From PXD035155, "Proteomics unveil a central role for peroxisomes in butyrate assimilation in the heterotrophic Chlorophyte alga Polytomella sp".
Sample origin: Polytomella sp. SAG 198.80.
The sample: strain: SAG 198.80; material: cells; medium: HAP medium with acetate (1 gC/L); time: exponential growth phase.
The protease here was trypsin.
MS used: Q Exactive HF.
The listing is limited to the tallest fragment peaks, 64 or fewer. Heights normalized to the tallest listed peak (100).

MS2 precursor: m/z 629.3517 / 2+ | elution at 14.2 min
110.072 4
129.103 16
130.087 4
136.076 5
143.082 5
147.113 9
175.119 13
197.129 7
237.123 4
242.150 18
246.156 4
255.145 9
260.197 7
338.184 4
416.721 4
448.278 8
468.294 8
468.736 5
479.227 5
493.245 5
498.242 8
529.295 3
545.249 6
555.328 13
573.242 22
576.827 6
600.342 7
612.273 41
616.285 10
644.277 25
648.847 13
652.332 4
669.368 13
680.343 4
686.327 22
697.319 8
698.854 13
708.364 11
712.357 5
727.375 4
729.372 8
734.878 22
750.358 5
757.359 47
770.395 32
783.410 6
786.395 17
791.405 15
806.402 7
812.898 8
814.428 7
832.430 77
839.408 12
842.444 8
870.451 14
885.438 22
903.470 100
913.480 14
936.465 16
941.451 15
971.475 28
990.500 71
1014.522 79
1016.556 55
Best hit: AAVLAYNSHALK, confident, 99%
Modified residues: none
Molecular formula: C57H92N16O16
Error: +0.9 ppm
Bonds covered: 9 of 11
Protein: ATP-dependent RNA helicase (PPAR00522_LOCUS13054, A0A7S0V161)
Protein positions: 513-524
Measured neutral mass: 1256.689 Da
Fragment assignments: y1+ (147.113), y2+ (260.197), y4+ (468.294), y5+ (555.328), y6+ (669.368), y7+ (832.430), y7++ (416.721), y8+ (903.470), y9+ (1016.556), b2+ (143.082), b3+ (242.150), y1-H2O+ (129.103), y1-NH3+ (130.087), y7-H2O+ (814.428), imm H (110.072), imm Y (136.076)